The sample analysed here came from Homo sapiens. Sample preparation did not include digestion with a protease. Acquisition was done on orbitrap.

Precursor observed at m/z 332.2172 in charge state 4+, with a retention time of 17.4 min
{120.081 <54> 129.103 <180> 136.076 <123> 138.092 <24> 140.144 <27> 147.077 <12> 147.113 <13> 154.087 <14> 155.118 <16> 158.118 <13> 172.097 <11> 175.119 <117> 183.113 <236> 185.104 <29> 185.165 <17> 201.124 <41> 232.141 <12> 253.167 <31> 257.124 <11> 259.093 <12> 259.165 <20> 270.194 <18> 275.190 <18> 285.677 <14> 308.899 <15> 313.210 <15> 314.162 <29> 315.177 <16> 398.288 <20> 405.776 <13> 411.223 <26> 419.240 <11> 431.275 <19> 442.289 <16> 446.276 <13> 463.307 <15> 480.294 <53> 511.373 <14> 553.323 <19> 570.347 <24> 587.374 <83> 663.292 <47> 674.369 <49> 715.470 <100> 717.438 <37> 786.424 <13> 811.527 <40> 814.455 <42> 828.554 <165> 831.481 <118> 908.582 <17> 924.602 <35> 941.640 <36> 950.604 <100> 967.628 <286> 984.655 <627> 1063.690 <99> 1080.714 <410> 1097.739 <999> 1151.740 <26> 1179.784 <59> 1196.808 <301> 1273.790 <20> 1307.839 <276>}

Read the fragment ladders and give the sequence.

Precursor m/z 332.2172 at 4+ works out to 1324.840 Da neutral mass.

y ladder from the C-terminus, baseline water + proton = 19.018:
y1 175.119: +156.101 = R
y? 587.374: +412.255 = a stretch that the mass alone does not identify
y? 715.470: +128.096 = K
y? 828.554: +113.084 = L/I
y? 984.655: +156.101 = R
y? 1097.739: +113.084 = L/I
y? 1196.808: +99.069 = V
Final y -> MH+: 129.04 = E

Putting the steps together: EVLRLK<412.255>R. This is not a full sequence. Leu and Ile weigh the same, so both are written L.

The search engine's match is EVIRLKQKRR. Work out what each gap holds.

412.255 = QKR (calculated 412.255)
The peptide's calculated mass is 1324.842 Da.

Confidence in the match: secure
Annotation:
  175.119 y1
  587.374 y4
  715.470 y5
  828.554 y6
  984.655 y7
  1097.739 y8
  275.190 y8++++
  1196.808 y9
  1151.740 b9
  313.210 y2-H2O
  442.289 y3-NH3
  570.347 y4-NH3
  285.677 y4-NH3++
  811.527 y6-NH3
  967.628 y7-NH3
  1080.714 y8-NH3
  1179.784 y9-NH3
  480.294 b4-H2O
  201.124 a2
  270.194 internal IR
  398.288 internal RLK
  511.373 internal IRLK